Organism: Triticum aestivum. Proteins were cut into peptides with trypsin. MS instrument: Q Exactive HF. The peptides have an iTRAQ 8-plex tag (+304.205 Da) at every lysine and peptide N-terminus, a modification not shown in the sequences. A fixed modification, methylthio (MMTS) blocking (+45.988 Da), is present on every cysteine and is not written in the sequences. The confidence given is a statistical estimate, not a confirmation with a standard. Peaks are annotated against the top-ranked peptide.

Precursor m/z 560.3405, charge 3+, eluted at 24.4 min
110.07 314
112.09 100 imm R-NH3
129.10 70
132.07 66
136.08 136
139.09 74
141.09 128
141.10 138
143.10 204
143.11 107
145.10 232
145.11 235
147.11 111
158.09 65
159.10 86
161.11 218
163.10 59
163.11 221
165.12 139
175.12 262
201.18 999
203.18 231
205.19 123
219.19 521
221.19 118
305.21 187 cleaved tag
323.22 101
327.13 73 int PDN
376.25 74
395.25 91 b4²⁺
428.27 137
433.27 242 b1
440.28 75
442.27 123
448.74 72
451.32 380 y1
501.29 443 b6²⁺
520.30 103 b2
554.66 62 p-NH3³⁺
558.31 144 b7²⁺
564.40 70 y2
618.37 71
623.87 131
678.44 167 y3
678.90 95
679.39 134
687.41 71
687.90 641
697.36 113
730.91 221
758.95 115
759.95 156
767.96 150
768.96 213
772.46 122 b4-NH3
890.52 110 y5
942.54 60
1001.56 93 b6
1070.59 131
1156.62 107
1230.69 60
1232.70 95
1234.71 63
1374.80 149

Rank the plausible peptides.
QSLRPDNIK, 0.99

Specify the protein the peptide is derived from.
Eukaryotic initiation factor 4A (P41378), residues 177 to 185; the same sequence is also encoded elsewhere (other genes: 7).

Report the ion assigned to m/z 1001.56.
The peak at m/z 1001.56 is the ion b6, which here means the first 6 residues (QSLRPD), charge 1+.